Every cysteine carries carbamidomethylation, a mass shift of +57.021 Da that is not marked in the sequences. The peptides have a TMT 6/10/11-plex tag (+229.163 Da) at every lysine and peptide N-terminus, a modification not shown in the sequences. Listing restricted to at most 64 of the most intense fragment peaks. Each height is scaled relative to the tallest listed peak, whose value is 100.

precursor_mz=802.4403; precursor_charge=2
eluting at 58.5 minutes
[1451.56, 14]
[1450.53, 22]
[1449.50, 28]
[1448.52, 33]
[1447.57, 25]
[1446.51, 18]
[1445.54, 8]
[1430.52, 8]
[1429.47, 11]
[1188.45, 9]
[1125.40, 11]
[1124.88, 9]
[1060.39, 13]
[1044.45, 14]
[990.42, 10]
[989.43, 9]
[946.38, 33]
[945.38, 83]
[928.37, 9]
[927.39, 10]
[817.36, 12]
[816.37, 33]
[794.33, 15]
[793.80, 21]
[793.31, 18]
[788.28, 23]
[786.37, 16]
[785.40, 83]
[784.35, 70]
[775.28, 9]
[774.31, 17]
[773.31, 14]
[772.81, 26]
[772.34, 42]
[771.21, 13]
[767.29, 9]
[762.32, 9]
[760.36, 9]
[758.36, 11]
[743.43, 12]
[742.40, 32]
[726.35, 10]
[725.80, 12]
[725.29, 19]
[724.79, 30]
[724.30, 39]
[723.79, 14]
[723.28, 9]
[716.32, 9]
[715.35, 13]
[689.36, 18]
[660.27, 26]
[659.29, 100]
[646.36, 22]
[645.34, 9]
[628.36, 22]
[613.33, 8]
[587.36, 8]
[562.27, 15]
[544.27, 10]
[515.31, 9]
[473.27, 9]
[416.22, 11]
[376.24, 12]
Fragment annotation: {"b3": 659.29, "y5": 945.38, "y4": 816.37, "y5 13C": 946.38, "b3 13C": 660.27, "b4": 788.28, "parent-H2O++": 793.31, "b4-NH3": 771.21, "y6": 1060.39, "y4 13C": 817.36, "b1": 416.22, "b2": 544.27, "y5++": 473.27, "y7": 1188.45}
Sequence: WQDEHKFR 98%
PTMs: only the fixed ones
Intensity explained: 30%
Bonds covered: 4 of 7
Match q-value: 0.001
Protein match: MOB kinase activator 3A (MOB3A, Q96BX8)
Position in protein: 101-108
Taxon: Homo sapiens
Order not fixed by the main ion series: H5-R8

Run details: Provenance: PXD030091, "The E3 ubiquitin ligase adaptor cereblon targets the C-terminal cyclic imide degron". Species in the dataset: Homo sapiens and Bos taurus. Recorded for this sample: strain: MM.1S; material: cells. The peptides result from digestion with trypsin. Note that the data were acquired on Orbitrap Fusion Lumos with CID fragmentation. Fragment masses are of low resolution, good to about 0.5 m/z.